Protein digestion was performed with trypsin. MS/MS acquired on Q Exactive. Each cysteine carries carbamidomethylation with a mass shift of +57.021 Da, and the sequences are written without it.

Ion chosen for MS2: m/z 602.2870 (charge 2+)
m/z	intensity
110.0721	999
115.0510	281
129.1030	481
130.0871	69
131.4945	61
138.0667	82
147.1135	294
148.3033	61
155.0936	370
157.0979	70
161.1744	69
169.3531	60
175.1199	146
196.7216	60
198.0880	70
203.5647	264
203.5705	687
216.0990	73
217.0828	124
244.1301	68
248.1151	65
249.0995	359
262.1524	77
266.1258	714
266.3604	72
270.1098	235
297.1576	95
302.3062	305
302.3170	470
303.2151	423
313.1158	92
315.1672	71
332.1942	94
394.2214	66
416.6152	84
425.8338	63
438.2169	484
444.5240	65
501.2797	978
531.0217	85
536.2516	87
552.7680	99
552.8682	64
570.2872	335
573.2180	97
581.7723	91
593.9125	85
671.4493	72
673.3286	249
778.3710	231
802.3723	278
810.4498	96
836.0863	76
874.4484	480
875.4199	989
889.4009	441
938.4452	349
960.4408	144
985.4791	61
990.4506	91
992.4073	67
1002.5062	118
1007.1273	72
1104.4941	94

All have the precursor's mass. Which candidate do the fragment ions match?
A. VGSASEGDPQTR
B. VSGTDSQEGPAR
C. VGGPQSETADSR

Candidate A: VGSASEGDPQTR. Matched b and y fragment ions: 10 for A, 4 for B and 5 for C.

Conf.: 99%
Interpreted peaks:
m/z 129.1030: a2
m/z 157.0979: b2
m/z 175.1199: y1
m/z 198.0880: internal GSA-H2O
m/z 216.0990: internal GSA
m/z 244.1301: b3
m/z 270.1098: internal GDP
m/z 297.1576: b4-H2O
m/z 315.1672: b4
m/z 501.2797: y4
m/z 673.3286: y6
m/z 802.3723: y7
m/z 889.4009: y8
m/z 960.4408: y9
m/z 1104.4941: y11